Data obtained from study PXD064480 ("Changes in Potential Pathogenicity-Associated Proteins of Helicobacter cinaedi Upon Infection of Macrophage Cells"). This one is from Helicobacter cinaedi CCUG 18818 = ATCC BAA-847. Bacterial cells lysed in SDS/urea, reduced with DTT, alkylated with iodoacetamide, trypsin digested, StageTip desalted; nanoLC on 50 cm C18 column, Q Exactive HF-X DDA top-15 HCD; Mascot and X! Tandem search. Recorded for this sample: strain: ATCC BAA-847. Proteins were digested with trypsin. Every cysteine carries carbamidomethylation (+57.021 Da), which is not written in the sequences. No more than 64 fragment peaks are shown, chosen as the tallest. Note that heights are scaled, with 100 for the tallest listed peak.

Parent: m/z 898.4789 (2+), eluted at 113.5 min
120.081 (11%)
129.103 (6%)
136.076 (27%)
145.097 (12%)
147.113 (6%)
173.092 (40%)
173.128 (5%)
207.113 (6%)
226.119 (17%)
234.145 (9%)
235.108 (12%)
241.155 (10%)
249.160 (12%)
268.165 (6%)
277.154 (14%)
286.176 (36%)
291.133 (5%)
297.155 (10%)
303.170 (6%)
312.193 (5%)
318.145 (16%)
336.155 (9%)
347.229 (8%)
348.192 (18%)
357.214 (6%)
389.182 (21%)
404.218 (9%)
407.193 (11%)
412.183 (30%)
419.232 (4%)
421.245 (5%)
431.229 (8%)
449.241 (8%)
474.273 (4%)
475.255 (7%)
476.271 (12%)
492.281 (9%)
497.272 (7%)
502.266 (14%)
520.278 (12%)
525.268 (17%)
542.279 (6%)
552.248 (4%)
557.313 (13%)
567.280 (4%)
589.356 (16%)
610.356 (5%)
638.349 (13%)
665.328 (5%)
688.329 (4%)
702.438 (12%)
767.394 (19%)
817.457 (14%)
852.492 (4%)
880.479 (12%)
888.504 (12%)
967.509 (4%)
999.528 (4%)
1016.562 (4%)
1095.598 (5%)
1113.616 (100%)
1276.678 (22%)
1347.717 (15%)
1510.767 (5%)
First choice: TALYAYPQADILELSK 0.99
Molecular formula: C83H130N18O26
Error: +1.6 ppm
From protein: Amidohydrolase family protein (HCBAA847_0977, A0AAI8MME7)
Taxon: Helicobacter cinaedi
Observed mass: 1794.943 Da
Residues the ladder does not order: T1-A2, A9-D10
Peak assignments: {"1113.62": "y10", "173.09": "b2", "286.18": "b3", "412.18": "int PQAD", "136.08": "Imm-Y", "1276.68": "y11", "389.18": "int YPQ", "348.19": "int ALY", "226.12": "int PQ", "525.27": "int PQADI", "589.36": "y5", "1347.72": "y12", "502.27": "b5-18", "277.15": "int LY", "638.35": "int PQADIL", "557.31": "y10(2+)", "702.44": "y6", "888.50": "y8", "520.28": "b5", "145.10": "a2", "235.11": "int YA", "249.16": "int LY-28", "476.27": "y4", "297.16": "int PQA", "234.15": "y2", "492.28": "a5", "449.24": "b4", "431.23": "b4-18", "347.23": "y3", "129.10": "y1-18", "207.11": "int YA-28", "268.17": "b3-18", "147.11": "y1", "421.25": "a4", "665.33": "b6-18", "1510.77": "y13", "1095.60": "y10-18", "1016.56": "y9", "419.23": "int ALYA", "999.53": "y9-17"}